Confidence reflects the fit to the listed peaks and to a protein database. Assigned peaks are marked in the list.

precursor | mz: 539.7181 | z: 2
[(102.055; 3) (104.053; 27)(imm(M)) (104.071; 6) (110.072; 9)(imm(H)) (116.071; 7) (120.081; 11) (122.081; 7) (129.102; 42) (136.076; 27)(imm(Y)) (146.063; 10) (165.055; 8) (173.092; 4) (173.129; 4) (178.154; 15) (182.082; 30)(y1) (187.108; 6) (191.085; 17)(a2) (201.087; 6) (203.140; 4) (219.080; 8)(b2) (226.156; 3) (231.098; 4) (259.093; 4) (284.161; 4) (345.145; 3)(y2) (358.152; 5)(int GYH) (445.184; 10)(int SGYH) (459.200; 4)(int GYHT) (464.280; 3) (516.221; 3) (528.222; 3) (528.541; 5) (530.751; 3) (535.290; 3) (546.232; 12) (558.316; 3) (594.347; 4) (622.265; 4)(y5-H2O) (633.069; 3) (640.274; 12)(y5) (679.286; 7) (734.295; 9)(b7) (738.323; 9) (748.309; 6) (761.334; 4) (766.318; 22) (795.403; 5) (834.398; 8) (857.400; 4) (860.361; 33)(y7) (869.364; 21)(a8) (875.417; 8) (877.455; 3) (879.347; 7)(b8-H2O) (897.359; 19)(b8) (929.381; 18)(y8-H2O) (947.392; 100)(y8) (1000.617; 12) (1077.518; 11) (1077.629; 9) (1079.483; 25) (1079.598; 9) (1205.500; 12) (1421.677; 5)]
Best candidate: MSGYHTGYY
Estimated confidence: confident, 99%
Molecular formula: C49H63N11O15S
Theoretical neutral mass: 1077.4226 Da
Species: Homo sapiens

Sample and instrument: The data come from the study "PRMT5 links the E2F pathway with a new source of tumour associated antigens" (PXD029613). Species of origin: Homo sapiens. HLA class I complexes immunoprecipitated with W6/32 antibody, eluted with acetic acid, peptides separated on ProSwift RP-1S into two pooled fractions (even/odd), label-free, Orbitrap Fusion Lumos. The sample: strain: HCT116; material: colon cancer cells. Enzyme field: none; sample not digested. Mass spectrometer used: Orbitrap Fusion Lumos.